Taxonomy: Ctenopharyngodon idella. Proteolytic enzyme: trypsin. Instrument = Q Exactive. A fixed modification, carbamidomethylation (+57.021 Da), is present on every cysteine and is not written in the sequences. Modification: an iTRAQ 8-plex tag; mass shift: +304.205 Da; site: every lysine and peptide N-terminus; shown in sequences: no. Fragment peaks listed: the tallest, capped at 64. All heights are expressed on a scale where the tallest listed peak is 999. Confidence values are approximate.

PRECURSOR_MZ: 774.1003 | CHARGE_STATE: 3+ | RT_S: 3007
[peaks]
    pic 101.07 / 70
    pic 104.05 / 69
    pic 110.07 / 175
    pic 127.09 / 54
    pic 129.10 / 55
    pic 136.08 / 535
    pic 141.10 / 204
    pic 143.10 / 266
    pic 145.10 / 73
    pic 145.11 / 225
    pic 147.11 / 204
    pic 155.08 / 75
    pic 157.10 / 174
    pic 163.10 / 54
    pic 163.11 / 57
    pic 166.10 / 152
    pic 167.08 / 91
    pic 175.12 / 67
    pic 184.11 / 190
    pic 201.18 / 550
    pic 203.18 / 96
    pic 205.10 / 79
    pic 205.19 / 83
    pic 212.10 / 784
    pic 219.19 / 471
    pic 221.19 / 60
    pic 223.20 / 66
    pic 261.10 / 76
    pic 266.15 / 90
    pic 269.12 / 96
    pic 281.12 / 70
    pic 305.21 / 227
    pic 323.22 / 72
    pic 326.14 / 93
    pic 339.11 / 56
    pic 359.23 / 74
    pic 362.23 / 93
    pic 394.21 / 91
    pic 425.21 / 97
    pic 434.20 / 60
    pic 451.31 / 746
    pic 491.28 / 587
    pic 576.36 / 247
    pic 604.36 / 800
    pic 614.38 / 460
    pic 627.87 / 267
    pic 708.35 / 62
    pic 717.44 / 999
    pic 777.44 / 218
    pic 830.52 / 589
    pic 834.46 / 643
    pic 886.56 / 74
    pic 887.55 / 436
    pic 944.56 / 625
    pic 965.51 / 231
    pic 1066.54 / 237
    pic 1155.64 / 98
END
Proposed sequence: not identified